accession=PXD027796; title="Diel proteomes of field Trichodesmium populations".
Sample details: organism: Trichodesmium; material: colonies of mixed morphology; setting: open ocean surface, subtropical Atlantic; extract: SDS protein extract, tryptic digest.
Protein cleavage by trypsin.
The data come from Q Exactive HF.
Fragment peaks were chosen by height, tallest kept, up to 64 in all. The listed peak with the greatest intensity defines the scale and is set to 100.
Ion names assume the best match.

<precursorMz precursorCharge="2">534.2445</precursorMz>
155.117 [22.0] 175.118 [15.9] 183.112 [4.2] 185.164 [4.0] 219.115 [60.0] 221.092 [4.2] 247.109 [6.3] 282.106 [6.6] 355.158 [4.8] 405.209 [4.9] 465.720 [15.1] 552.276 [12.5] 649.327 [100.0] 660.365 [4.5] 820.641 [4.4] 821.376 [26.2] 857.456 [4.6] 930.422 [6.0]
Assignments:
175.118 y1
405.209 y3
552.276 y4
649.327 y5
821.376 y7
247.109 b2
183.112 b2-CH4SO
355.158 b4-CH4SO
219.115 a2
Proposed sequence: M[Oxidation]VGDPFTER
Est. probability: 0.99
PTMs: oxidation on M1 | Mass error: -0.8 ppm | Matched intensity: 77% | Cleavages seen: 5 of 8 | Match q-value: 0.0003 | Neutral mass: 1066.474 Da